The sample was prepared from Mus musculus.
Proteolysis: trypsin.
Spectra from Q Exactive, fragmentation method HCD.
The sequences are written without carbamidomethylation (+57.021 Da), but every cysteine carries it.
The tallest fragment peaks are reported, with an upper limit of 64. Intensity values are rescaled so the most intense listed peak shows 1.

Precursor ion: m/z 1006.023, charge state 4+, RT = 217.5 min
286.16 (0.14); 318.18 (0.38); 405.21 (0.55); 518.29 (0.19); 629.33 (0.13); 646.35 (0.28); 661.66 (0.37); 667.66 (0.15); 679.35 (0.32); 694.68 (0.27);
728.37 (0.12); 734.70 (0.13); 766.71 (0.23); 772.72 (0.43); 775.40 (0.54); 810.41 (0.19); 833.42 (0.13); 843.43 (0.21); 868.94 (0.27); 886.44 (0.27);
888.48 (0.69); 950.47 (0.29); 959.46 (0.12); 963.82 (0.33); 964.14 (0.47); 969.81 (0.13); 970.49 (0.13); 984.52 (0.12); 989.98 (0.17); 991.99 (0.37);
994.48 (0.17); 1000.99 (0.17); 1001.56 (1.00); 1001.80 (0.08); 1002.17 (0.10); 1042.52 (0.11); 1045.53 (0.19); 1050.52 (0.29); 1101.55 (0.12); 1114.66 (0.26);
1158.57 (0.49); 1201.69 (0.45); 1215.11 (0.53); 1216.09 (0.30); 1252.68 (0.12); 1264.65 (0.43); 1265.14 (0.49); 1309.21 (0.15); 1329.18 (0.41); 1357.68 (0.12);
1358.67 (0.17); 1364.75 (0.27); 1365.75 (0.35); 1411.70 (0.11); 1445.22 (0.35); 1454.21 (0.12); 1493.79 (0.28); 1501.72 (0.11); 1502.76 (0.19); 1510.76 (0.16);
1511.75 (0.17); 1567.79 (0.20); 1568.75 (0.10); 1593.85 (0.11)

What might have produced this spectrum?
VGPVSHHRVGEMAPPNAYTVTDLVEYSIIIEQLSNGK
Confidence: very high

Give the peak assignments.
y3 = 318.18 | y4 = 405.21 | y5 = 518.29 | y6-NH3 = 629.33 | y6 = 646.35 | b19^3 = 667.66 | b13^2 = 679.35 | b22^3 = 772.72 | y7 = 775.40 | b23^3 = 810.41 | b16^2 = 833.42 | b24^3 = 843.43 | b17^2 = 868.94 | b25^3 = 886.44 | y8 = 888.48 | b18^2 = 950.47 | b27^3 = 969.81 | y9-NH3 = 984.52 | b19-H2O^2 = 991.99 | b19^2 = 1000.99 | y9 = 1001.56 | b20^2 = 1050.52 | y10 = 1114.66 | b22^2 = 1158.57 | y11 = 1201.69 | b23^2 = 1215.11 | b24^2 = 1264.65 | b25^2 = 1329.18 | b13 = 1357.68 | y12 = 1364.75 | y12 iso1 = 1365.75 | b27-H2O^2 = 1445.22 | b27^2 = 1454.21 | y13 = 1493.79 | b28^2 = 1510.76 | y29-NH3^2 = 1567.79

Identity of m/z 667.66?
Assignment for m/z 667.66: b19^3, i.e. the first 19 residues (VGPVSHHRVGEMAPPNAYT), charge 3+.

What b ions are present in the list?
b13, b16, b17, b18, b19, b20, b22, b23, b24, b25, b27 and b28.

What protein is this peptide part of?
Dolichyl-diphosphooligosaccharide--protein glycosyltransferase 48 kDa subunit (Ddost, O54734), residues 293 to 329.